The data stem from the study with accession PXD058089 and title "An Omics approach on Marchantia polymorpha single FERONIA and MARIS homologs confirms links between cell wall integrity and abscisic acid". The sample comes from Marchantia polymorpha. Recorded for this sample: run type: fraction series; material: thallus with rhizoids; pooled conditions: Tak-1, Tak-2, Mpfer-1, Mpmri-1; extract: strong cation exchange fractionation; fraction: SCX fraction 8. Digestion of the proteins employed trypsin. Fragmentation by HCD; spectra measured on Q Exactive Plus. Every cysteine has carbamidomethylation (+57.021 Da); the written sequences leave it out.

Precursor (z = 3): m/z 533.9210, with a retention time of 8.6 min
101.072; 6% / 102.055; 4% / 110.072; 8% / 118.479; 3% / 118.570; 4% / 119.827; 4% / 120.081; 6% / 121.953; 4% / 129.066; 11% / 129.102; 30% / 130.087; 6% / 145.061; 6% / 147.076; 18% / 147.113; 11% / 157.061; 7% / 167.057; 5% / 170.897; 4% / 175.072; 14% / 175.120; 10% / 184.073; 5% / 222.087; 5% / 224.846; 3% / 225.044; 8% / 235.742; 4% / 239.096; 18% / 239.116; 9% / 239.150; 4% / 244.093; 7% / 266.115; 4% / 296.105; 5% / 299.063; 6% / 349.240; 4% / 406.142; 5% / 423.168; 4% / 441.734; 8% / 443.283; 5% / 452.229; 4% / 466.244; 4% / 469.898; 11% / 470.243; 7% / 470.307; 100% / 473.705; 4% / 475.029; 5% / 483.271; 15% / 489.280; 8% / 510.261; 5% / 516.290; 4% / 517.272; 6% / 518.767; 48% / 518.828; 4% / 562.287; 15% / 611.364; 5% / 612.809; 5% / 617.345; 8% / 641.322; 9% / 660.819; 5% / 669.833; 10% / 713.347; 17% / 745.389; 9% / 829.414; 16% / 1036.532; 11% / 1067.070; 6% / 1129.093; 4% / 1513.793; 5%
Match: SSSGGTSPGHQQGAVSR - 0.99
PTMs: none; Mass error: +0.9 ppm; Explained intensity: 37%; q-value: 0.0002; Precursor neutral mass: 1598.741 Da
Fragment ions: [(175.120, "y1"), (489.280, "y5"), (617.345, "y6"), (441.734, "y8++"), (470.243, "y9++"), (1036.532, "y10"), (518.767, "y10++"), (562.287, "y11++"), (612.809, "y12++"), (641.322, "y13++"), (669.833, "y14++"), (713.347, "y15++"), (175.072, "b2"), (510.261, "y10-NH3++"), (660.819, "y14-H2O++"), (157.061, "b2-H2O"), (244.093, "b3-H2O"), (147.076, "a2"), (101.072, "Imm-Q"), (110.072, "Imm-H")]